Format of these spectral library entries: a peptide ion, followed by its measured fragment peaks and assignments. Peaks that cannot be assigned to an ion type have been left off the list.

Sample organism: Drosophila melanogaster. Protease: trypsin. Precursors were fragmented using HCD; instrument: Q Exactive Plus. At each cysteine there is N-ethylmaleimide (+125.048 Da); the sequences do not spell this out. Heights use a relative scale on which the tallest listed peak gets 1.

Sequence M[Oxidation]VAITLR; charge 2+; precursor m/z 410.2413
72.082 (0.26) [imm. V], 74.061 (0.37) [imm. T], 86.097 (1.00) [imm. L/I], 112.087 (0.03) [imm. R-NH3],
175.119 (0.13) [y1], 183.113 (0.06) [b2-CH4SO], 187.144 (0.03) [int(IT-CO)], 215.139 (0.03) [int(IT)],
219.116 (0.63) [a2], 247.111 (0.16) [b2], 254.150 (0.05) [b3-CH4SO], 288.203 (0.05) [y2],
318.149 (0.09) [b3], 378.243 (0.35) [prec-CH4SO²⁺], 389.251 (0.16) [y3], 502.335 (0.17) [y4],
573.372 (0.59) [y5], 672.441 (0.06) [y6]
Posterior probability: 0.99

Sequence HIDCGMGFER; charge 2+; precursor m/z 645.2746
102.055 (0.10) [imm. E], 110.072 (1.00) [imm. H], 112.087 (0.05) [imm. R-NH3], 120.081 (0.16) [imm. F],
175.119 (0.26) [y1], 201.123 (0.08) [int(ID-CO)], 223.156 (0.86) [a2], 229.118 (0.04) [int(ID)],
251.150 (0.53) [b2], 348.166 (0.05) [b3-H2O], 366.177 (0.06) [b3], 696.311 (0.04) [y6],
924.370 (0.22) [y7], 1039.397 (0.94) [y8], 1152.482 (0.35) [y9]
Posterior probability: 0.99